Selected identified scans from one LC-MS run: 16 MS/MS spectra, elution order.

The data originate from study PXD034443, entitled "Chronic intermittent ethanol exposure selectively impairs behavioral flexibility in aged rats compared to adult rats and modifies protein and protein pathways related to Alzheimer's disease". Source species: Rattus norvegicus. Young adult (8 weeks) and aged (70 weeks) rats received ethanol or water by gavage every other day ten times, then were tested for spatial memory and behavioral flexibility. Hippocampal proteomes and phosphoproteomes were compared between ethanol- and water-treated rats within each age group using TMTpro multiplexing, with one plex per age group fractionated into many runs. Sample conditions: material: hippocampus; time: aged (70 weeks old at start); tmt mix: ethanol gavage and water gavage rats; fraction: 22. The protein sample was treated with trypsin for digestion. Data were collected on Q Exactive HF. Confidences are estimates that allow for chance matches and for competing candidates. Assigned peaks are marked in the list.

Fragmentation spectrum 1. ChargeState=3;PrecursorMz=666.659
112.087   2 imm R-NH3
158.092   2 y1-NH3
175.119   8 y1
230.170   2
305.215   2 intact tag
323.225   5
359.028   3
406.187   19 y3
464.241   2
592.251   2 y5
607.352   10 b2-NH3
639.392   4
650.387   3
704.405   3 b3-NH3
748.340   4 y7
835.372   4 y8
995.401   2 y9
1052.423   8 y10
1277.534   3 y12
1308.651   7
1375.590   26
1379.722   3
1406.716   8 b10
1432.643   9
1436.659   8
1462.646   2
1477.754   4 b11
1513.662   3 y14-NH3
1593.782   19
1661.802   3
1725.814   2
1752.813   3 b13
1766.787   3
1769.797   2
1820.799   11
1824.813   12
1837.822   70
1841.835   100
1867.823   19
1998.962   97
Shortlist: {"(+304.21)-YRPPQGC(+57.02)SGVADC(+57.02)AR": "99%"}
Molecular formula: C76[13C]7H133N25[15N]2O26S2; From protein: Pre-B-cell leukemia transcription factor-interacting protein 1 (Pbxip1, A2VD12); Precursor neutral mass: 1996.955 Da

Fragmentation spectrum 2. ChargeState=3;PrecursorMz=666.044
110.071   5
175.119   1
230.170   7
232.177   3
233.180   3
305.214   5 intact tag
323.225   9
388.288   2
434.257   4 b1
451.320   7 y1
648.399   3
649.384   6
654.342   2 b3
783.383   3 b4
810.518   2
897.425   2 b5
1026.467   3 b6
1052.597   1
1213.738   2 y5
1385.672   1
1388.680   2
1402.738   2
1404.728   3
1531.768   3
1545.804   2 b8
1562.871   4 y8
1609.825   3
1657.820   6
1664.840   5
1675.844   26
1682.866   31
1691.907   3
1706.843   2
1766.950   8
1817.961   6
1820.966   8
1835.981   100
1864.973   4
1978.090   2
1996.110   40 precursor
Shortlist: {"(+304.21)-EGYENESK(+304.21)K(+304.21)": "90%"}
Molecular formula: C69[13C]21H145N15[15N]6O28; From protein: Guanylate-binding protein 2 (Gbp2, Q63663); Precursor neutral mass: 1995.110 Da

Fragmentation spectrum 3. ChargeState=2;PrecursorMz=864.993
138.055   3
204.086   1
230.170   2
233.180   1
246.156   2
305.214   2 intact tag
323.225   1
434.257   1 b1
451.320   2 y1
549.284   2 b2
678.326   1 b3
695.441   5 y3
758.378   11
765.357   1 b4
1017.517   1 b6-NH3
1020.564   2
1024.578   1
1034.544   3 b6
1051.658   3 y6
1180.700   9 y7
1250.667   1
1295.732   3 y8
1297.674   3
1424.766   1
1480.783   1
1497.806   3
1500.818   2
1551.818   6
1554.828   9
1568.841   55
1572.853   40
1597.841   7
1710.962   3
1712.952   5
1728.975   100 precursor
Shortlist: {"(+304.21)-EDESIRPFK(+304.21)": "90%"}
Molecular formula: C65[13C]14H127N15[15N]4O23; Precursor neutral mass: 1727.971 Da

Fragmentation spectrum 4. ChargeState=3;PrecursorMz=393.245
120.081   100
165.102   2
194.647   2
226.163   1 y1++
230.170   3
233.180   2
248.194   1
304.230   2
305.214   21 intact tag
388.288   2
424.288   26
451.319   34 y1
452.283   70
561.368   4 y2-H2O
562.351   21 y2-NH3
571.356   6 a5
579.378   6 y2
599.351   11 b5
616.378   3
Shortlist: {"(+42.01)-SIRVTQK(+304.21)": "90%"}
Molecular formula: C45[13C]7H93N13[15N]2O15; Precursor neutral mass: 1176.713 Da

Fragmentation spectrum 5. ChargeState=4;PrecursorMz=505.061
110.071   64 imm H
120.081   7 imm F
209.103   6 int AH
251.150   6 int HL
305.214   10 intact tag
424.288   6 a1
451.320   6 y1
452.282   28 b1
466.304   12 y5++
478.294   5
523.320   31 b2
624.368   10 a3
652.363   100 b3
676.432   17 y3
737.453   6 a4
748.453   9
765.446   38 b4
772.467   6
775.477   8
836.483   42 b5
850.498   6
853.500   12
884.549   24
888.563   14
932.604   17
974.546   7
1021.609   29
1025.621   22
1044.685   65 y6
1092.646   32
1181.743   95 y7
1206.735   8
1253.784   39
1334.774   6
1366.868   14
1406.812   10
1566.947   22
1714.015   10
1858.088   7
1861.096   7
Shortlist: {"(+304.21)-FAELAHLVRPQK(+304.21)": "99%"}
Molecular formula: C81[13C]14H155N21[15N]4O22; From protein: Huntingtin (Htt, P51111); Precursor neutral mass: 2016.215 Da

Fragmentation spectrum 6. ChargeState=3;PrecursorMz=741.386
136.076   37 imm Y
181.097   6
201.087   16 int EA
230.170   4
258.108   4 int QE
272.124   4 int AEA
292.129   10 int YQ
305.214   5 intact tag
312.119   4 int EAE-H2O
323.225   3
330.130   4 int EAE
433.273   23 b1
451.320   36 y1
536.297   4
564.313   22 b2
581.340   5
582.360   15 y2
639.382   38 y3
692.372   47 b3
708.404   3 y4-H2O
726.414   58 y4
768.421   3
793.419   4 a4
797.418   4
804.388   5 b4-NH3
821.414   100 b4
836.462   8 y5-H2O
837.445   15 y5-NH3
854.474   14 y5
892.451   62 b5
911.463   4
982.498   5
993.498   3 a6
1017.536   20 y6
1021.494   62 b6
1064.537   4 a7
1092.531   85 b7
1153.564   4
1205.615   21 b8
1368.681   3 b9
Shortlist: {"(+304.21)-QMQEAEAIYQSGMK(+304.21)": "99%"}
Molecular formula: C83[13C]14H158N20[15N]4O30S2; Precursor neutral mass: 2221.136 Da

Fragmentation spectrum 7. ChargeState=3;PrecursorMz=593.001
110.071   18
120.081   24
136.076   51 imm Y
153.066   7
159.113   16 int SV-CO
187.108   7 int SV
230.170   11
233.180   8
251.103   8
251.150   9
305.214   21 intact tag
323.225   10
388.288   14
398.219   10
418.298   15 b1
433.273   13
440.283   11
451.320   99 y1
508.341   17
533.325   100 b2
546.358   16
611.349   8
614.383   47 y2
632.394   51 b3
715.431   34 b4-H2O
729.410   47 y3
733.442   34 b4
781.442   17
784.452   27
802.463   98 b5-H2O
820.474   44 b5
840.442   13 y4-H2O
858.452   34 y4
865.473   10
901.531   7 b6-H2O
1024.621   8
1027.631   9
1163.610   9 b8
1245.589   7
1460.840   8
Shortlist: {"(+304.21)-LDVTSVEDYK(+304.21)": "99%"}
Molecular formula: C67[13C]14H131N13[15N]4O26; From protein: T-complex protein 1 subunit epsilon (Cct5, Q68FQ0); Precursor neutral mass: 1775.981 Da

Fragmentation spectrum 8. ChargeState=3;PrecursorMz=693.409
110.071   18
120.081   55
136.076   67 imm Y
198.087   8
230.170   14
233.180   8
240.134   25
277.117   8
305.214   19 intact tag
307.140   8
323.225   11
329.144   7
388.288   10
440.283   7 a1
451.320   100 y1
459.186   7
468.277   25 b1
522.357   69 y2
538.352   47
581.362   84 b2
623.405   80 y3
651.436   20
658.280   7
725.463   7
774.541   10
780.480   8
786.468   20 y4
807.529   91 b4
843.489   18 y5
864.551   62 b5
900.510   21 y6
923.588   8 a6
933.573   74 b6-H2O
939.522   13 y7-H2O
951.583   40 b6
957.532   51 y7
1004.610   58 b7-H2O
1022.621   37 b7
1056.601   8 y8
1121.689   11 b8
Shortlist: {"(+304.21)-YIILGSAVGGGYTAK(+304.21)": "99%"}
Molecular formula: C84[13C]14H158N18[15N]4O26; From protein: Dynamin-like GTPase OPA1, mitochondrial (Opa1, Q2TA68); Precursor neutral mass: 2077.205 Da

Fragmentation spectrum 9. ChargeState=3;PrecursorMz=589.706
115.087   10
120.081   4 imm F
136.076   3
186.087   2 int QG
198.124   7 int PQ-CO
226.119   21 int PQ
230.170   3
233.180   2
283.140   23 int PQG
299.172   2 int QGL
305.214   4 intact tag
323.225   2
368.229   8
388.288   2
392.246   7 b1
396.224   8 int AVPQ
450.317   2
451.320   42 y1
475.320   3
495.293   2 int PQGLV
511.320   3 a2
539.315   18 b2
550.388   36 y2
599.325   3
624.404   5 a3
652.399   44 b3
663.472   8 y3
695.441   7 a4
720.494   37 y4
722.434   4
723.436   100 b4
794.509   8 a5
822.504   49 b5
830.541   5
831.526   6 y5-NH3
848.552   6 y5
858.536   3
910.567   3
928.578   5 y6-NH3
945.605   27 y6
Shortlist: {"(+304.21)-SFLAVPQGLVK(+304.21)": "99%"}
Molecular formula: C71[13C]14H141N15[15N]4O20; From protein: FKBP-associated protein, isoform CRA_a (Glmn, A6KPI8); Precursor neutral mass: 1766.096 Da

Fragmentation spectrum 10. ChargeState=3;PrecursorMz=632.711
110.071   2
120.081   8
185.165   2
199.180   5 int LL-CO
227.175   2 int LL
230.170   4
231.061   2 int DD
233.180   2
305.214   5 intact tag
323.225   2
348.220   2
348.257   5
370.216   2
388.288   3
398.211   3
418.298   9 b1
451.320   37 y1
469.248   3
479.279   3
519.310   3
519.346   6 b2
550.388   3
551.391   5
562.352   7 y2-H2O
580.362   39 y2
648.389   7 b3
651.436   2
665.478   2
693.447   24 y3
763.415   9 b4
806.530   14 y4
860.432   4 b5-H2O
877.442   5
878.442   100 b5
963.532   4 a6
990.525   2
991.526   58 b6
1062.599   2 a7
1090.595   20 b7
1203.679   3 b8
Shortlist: {"(+304.21)-LTEDDLVLLEK(+304.21)": "99%"}
Molecular formula: C73[13C]14H148N14[15N]4O27; From protein: Phospholipase A-2-activating protein (Plaa, P54319); Precursor neutral mass: 1895.111 Da

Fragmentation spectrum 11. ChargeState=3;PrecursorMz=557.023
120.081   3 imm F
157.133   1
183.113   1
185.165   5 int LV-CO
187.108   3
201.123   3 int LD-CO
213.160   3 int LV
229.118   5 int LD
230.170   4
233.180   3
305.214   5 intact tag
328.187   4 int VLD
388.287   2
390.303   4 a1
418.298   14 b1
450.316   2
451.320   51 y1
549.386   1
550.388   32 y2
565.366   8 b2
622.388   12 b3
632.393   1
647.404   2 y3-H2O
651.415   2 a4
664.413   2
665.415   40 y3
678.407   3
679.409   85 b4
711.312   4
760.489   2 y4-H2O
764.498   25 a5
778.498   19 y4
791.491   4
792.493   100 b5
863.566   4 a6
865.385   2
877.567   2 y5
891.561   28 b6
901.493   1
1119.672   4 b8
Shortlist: {"(+304.21)-LFGGLVLDVK(+304.21)": "99%"}
Molecular formula: C67[13C]14H135N13[15N]4O19; From protein: Electroneutral sodium bicarbonate exchanger 1 (Slc4a8, Q6RVG2); Precursor neutral mass: 1668.047 Da

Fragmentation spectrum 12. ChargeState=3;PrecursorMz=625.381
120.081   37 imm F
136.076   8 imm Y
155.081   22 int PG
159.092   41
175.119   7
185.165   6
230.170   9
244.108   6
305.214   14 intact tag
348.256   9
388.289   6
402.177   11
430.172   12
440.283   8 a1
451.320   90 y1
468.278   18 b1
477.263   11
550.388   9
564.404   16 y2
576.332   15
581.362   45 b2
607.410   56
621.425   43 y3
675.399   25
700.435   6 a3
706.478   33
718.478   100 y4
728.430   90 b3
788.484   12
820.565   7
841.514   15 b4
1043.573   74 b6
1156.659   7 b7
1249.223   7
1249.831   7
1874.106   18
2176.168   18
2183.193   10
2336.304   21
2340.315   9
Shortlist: {"(+304.21)-YLFLSDLPGIK(+304.21)": "99%"}
Molecular formula: C78[13C]14H146N14[15N]4O22; From protein: ATP synthase subunit s, mitochondrial (Dmac2l, Q5XIM4); Precursor neutral mass: 1873.121 Da

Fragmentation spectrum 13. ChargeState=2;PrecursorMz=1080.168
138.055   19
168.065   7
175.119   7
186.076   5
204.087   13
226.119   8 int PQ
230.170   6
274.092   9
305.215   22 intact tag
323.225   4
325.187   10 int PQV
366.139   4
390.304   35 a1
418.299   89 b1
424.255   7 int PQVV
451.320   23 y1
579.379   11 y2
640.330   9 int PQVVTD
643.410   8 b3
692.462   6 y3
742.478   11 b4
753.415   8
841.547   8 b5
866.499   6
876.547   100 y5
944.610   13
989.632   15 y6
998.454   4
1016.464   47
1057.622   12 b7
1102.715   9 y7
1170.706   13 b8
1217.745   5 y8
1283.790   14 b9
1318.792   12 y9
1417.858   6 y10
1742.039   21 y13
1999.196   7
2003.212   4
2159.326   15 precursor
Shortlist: {"(+304.21)-IPQVVTDLLPSLQK(+304.21)": "99%"}
Molecular formula: C87[13C]14H173N19[15N]4O27; From protein: RCG37902 (Lrrc8b, A6K5Q4); Precursor neutral mass: 2158.321 Da

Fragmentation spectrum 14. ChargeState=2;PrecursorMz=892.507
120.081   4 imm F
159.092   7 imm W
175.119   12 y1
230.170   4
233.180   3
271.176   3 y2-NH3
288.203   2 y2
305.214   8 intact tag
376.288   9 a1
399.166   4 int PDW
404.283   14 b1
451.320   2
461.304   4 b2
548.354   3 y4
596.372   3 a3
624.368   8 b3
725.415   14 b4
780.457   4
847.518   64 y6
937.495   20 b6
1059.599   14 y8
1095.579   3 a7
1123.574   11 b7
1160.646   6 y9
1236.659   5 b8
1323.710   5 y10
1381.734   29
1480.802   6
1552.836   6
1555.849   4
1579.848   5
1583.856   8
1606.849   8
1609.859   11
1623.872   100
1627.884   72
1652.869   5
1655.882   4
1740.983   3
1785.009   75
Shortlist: {"(+304.21)-VGYTPDWIFLLR": "99%"}
Molecular formula: C81[13C]7H131N17[15N]2O20; From protein: Clathrin heavy chain 1 (Cltc, P11442); Precursor neutral mass: 1782.999 Da

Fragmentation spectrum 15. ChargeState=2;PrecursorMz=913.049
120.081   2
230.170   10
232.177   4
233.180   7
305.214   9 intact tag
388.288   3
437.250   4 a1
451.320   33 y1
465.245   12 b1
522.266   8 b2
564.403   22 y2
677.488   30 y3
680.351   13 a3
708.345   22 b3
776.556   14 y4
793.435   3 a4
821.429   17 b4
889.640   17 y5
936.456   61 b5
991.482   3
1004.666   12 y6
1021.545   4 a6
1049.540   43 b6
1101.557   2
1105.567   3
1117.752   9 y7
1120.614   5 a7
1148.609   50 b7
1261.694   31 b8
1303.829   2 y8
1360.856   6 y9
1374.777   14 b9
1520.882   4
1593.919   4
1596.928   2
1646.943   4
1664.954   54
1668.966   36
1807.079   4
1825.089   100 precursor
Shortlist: {"(+304.21)-C(+57.02)GWLDLVLLK(+304.21)": "99%"}
Molecular formula: C73[13C]14H143N15[15N]4O20S; From protein: Adenylosuccinate synthetase isozyme 2 (Adss2, A6JGD7); Precursor neutral mass: 1824.083 Da

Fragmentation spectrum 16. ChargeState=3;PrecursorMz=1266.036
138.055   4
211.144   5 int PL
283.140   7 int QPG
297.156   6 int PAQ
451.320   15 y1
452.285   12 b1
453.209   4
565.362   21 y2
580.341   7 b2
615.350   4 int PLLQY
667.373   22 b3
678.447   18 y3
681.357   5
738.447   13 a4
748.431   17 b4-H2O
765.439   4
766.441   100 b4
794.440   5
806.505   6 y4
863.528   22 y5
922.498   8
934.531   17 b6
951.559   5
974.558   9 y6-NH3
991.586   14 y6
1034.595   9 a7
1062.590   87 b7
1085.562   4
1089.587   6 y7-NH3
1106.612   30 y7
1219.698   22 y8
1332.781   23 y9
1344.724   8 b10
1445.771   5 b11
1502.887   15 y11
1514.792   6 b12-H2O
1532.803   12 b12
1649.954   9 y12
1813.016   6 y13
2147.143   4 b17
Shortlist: {"(+304.21)-FQSVPAQPGQTSPLLQYFGILLDQGQLNK(+304.21)": "99%"}
Molecular formula: C162[13C]14H277N39[15N]4O49; From protein: Clathrin heavy chain 1 (Cltc, P11442); Precursor neutral mass: 3795.086 Da